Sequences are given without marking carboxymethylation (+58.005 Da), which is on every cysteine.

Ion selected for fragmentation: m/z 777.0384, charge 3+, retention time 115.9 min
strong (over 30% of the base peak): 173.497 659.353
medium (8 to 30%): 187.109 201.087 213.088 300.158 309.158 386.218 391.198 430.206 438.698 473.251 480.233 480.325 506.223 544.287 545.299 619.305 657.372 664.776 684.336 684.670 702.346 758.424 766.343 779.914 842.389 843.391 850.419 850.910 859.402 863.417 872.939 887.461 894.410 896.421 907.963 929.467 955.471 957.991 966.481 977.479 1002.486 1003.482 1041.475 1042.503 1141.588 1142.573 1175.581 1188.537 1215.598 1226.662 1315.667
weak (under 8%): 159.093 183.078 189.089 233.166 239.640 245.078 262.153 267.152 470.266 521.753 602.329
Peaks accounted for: [(262.15, "y2"), (391.20, "y3"), (438.70, "y7-18^2"), (506.22, "y4"), (521.75, "b9^2"), (619.31, "y5"), (702.35, "y6-64"), (766.34, "y6"), (894.41, "y7"), (977.48, "y8-64"), (1041.48, "y8"), (1042.50, "b9"), (1141.59, "b10"), (1188.54, "y9")]
Candidate peptides: {"LKDVDNLEDVFFQM(+15.99)LDESR": "99%"}
Modified residues: oxidation on M14
Elemental formula: C101H157N25O36S
Error: -0.4 ppm
Explained intensity: 21%
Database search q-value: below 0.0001
Neutral mass: 2328.093 Da

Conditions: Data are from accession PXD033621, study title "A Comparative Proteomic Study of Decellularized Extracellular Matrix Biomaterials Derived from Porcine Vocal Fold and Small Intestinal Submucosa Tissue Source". The sample analysed here came from Sus scrofa. Recorded for this sample: material: vocal fold; treatment: native (not decellularized). Protein cleavage by trypsin. Acquisition was done on Orbitrap Fusion.